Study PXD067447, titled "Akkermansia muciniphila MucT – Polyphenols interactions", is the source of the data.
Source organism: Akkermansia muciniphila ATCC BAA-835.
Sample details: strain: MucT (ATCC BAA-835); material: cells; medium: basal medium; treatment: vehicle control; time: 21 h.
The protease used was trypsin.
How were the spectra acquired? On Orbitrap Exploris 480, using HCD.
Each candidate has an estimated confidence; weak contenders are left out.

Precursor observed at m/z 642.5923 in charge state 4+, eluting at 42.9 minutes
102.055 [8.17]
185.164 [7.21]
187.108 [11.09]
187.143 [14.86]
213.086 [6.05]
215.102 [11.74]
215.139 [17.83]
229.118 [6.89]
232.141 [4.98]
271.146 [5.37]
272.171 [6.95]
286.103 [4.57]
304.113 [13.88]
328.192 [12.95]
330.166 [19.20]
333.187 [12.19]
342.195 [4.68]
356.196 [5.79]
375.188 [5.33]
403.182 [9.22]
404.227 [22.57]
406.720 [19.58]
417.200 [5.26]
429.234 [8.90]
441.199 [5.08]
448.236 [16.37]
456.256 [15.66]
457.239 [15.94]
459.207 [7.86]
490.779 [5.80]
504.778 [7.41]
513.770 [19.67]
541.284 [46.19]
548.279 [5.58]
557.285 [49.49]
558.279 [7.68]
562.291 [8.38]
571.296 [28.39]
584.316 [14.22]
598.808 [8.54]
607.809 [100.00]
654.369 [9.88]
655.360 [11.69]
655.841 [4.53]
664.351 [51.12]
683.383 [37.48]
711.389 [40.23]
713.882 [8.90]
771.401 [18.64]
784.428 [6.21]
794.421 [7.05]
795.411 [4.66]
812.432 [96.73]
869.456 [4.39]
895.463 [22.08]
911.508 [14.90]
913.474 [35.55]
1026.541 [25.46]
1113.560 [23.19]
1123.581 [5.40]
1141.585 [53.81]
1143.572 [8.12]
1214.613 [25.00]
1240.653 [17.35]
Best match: ELRNAVETLDVITSDVTGIHATGR (99%)
Calculated monoisotopic mass: 2566.3351 Da
Error: +1.9 ppm
Share of listed intensity explained: 88%
Bond coverage: 16 of 23
Protein's organism: Akkermansia muciniphila
Neutral mass: 2566.340 Da
Fragment matches: a1 at 102.055, internal DV-CO at 187.108, internal DV at 215.102, a2 at 215.139, internal VE at 229.118, y2 at 232.141, y5 2+ at 271.146, internal TSD-H2O at 286.103, internal TSD at 304.113, internal VET at 330.166, y3 at 333.187, b6 2+ at 342.195, y7 2+ at 356.196, internal TSDV at 403.182, y4 at 404.227, b7 2+ at 406.720, internal ITSD at 417.200, internal TLDV at 429.234, b8-H2O 2+ at 448.236, y9 2+ at 456.256, b8 2+ at 457.239, internal ETLD at 459.207, b9-H2O 2+ at 504.778, y10 2+ at 513.770, y5 at 541.284, y11-H2O 2+ at 548.279, y11 2+ at 557.285, b10-H2O 2+ at 562.291, b10 2+ at 571.296, b5 at 584.316, y12-H2O 2+ at 598.808, y12 2+ at 607.809, y6 at 654.369, y13-NH3 2+ at 655.841, y13 2+ at 664.351, b6 at 683.383, y7 at 711.389, y14 2+ at 713.882, a7 at 784.428, b7-H2O at 794.421, b7 at 812.432, b16-H2O 2+ at 869.456, b8-H2O at 895.463, y9 at 911.508, b8 at 913.474, y11 at 1113.560, b10-H2O at 1123.581, b10 at 1141.585, y12 at 1214.613, b11 at 1240.653